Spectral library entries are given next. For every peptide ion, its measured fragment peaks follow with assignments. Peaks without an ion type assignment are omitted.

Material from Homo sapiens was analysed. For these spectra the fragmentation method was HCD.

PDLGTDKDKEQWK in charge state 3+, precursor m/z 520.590
129.102 53 y1-H2O
130.086 21 y1-NH3
147.113 26 y1
159.091 22 imm. W
185.092 56 a2
201.123 42 int. DL-CO
213.087 100 b2
229.118 15 int. DL
244.129 11 int. DK
326.171 13 b3
333.192 33 y2
387.187 9 int. DLGT
443.241 9 y3-H2O
444.227 13 y3-NH3
461.251 10 y3
481.259 21 y7 2+
514.591 9 p-H2O 3+
538.772 8 y8 2+
572.282 10 y4-H2O
589.296 12 y9 2+
590.294 22 y4
599.267 9 b6
608.801 18 y10-H2O 2+
617.806 57 y10 2+
665.343 15 y11-H2O 2+
674.348 65 y11 2+
718.387 23 y5
722.857 17 y12-H2O 2+
723.354 19 y12-NH3 2+
731.861 74 y12 2+
833.414 32 y6
961.510 11 y7
1076.537 9 y8
1234.606 8 y10
Confidence: high

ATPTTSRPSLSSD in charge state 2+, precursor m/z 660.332
145.098 11 a2
171.114 9 int. TP-CO
173.094 10 b2
175.073 6 int. SS
199.110 11 int. TP
221.079 12 y2
308.111 5 y3
543.294 9 int. PTTSR
565.283 16 y11-H2O 2+
574.288 100 y11 2+
605.282 10 y6
651.328 7 p-H2O 2+
715.378 5 b7
848.417 13 y8
949.468 35 y9
1050.516 27 y10
1147.569 35 y11
Confidence: very high

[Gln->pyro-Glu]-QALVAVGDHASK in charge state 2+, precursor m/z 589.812
110.072 31 imm. H
129.103 11 y1-H2O
130.087 6 y1-NH3
143.118 24 int. VA-CO
147.113 11 y1
171.113 14 int. VA
185.165 29 int. LV-CO
209.104 25 int. HA
213.160 7 int. LV
234.145 12 y2
268.166 24 a3
296.161 47 b3
305.183 19 y3
310.115 34 int. GDH
367.235 69 a4
381.152 31 int. GDHA
395.230 76 b4
409.184 11 int. VGDH
424.232 8 y4-H2O
442.242 52 y4
466.267 18 b5
557.270 9 y5
596.280 12 y6-H2O
614.291 78 y6
695.350 9 y7-H2O
713.360 59 y7
766.388 15 y8-H2O
784.398 100 y8
883.468 15 y9
Confidence: very high

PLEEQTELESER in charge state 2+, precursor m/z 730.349
175.120 27 y1
183.150 100 a2
211.145 69 b2
259.094 11 int. EE
340.187 51 b3
391.192 48 y3
469.229 16 b4
520.236 18 y4
633.323 51 y5
762.356 23 y6
863.411 58 y7
991.466 21 y8
1120.523 27 y9
1249.558 47 y10
1250.562 63 y10 13C
Confidence: very high